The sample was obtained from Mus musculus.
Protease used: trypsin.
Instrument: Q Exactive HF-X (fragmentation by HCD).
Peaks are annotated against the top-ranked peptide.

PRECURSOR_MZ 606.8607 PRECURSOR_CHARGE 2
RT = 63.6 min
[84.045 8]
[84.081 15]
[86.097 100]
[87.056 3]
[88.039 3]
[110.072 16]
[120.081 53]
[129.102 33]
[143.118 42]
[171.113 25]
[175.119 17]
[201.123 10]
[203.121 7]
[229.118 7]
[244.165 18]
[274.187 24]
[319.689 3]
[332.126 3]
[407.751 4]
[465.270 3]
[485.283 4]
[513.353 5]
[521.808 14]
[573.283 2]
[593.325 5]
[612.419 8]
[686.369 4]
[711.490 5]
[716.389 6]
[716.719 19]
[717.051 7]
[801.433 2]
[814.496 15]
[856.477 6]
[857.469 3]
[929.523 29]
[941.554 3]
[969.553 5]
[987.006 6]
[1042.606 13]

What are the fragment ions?
244.165 is y2 +PK, 513.353 is y4 +RI, 612.419 is y5 +V, 711.490 is y6 +V, 814.496 is y7 +C, 407.751 is y7 2+, 929.523 is y8 +D, 465.270 is y8 2+, 1042.606 is y9 +I, 521.808 is y9 2+, 171.113 is b2 +GI, 856.477 is b8, 969.553 is b9 +I, 485.283 is b9 2+, 129.102 is y1-H2O, 143.118 is a2, 941.554 is a9, 201.123 is ID-CO internal, 229.118 is ID internal, 332.126 is IDC internal, 84.081 is K-NH3 immonium, 86.097 is L/I immonium, 88.039 is D immonium

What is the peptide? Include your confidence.
GIIDCVVRIPK, 0.99